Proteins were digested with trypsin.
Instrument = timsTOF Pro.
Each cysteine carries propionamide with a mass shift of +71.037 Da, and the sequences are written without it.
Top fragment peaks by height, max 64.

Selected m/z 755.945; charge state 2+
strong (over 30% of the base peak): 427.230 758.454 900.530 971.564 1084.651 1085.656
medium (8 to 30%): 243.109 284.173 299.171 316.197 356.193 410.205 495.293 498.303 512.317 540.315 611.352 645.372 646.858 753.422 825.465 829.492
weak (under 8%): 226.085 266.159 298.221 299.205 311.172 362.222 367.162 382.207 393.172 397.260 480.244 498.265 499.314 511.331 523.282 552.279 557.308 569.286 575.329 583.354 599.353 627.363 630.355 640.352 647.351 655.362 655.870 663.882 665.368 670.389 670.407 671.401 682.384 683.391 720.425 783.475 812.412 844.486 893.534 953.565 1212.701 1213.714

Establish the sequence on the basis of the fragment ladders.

Precursor m/z 755.945 at 2+ works out to 1509.875 Da neutral mass.

y ladder (C-terminus first), start = water + proton (19.018):
y2 284.173: +265.155 = maybe H + K; order not shown
y3 397.260: +113.087 = L/I
y4 498.303: +101.043 = T
y5 645.372: +147.069 = F
y6 758.454: +113.082 = L/I
y7 829.492: +71.038 = A
y8 900.530: +71.038 = A
y9 971.564: +71.034 = A
y10 1084.651: +113.087 = L/I
y11 1212.701: +128.050 = Q
What is left from the last y ion to MH+: 298.18 = a gap (residues unknown)

From the N-terminus, the b series, with one proton (1.007) as its origin:
b? 299.171: +298.164 = a gap (residues unknown)
b? 427.230: +128.059 = Q
b? 540.315: +113.085 = L/I
b? 611.352: +71.037 = A
b? 682.384: +71.032 = A
b? 753.422: +71.038 = A

Putting the steps together: [gap 298.164]QLAAALFTL[gap 265.155]. This is not a full sequence. I and L are not distinguished.

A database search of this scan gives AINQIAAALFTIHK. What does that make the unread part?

- AIN: calculated 298.164, observed 298.164
- HK: calculated 265.154, observed 265.155
Peptide mass: 1509.867 Da (calculated).

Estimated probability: 99%
Fragment annotation:
y9: 971.564
y8: 900.530
b4: 427.230
y10 isotope: 1085.656
y6: 758.454
y10: 1084.651
y7: 829.492
y4: 498.303
b5: 540.315
y5: 645.372
int(NQ): 243.109
b4-NH3: 410.205
y2: 284.173
int(INQ): 356.193
b8: 753.422
b6: 611.352
a5: 512.317
b3: 299.171
y9-H2O: 953.565
b7-NH3: 665.368
y11 isotope: 1213.714
b7: 682.384
y3: 397.260
y12²⁺: 663.882
y11: 1212.701
y2-H2O: 266.159
b5-NH3: 523.282
y13²⁺: 720.425
a6: 583.354
y5-H2O: 627.363
y12-NH3²⁺: 655.362